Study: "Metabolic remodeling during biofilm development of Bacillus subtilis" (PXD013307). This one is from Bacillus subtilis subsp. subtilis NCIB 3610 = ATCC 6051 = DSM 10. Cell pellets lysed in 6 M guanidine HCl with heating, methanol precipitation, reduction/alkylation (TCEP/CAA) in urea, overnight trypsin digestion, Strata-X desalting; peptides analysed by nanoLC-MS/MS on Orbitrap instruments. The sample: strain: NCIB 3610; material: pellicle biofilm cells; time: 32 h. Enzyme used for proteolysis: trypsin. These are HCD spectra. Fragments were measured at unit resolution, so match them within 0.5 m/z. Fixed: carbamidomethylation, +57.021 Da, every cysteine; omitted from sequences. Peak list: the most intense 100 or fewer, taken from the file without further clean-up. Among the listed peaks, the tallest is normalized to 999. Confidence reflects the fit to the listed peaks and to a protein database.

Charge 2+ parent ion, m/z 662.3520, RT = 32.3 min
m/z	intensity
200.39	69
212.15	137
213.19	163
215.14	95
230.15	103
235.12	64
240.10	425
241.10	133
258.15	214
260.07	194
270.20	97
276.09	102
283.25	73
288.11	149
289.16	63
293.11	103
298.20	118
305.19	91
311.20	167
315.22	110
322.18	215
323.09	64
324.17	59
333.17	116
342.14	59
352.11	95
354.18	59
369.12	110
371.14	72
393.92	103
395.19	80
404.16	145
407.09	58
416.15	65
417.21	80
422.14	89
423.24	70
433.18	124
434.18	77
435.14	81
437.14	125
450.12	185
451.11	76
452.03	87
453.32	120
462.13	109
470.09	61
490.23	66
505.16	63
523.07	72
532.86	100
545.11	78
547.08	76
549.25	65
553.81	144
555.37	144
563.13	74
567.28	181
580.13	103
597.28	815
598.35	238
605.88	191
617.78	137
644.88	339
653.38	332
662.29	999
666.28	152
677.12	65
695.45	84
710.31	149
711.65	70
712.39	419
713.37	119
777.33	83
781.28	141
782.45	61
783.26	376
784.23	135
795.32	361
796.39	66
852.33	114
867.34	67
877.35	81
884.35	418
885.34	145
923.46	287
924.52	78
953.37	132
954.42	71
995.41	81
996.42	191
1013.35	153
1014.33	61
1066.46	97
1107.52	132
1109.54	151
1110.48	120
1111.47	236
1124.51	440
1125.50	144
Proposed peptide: ITWKEVYAGEK (99%)
Mass error: +1.8 ppm; Intensity explained: 19%; Bonds covered: 9 of 10; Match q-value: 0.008; Protein: Isocitrate dehydrogenase [NADP] (icd, P39126); Position in protein: 56-66
Interpreted peaks:
- 215.14: b2
- 258.15: y2-H2O
- 276.09: y2
- 333.17: y3
- 404.16: y4
- 549.25: y5-H2O
- 555.37: y9++
- 567.28: y5
- 605.88: y10++
- 653.38: p-H2O++
- 666.28: y6
- 777.33: y7-H2O
- 795.32: y7
- 796.39: y7 iso1
- 923.46: y8
- 924.52: y8 iso1
- 1109.54: y9
- 1110.48: y9 iso1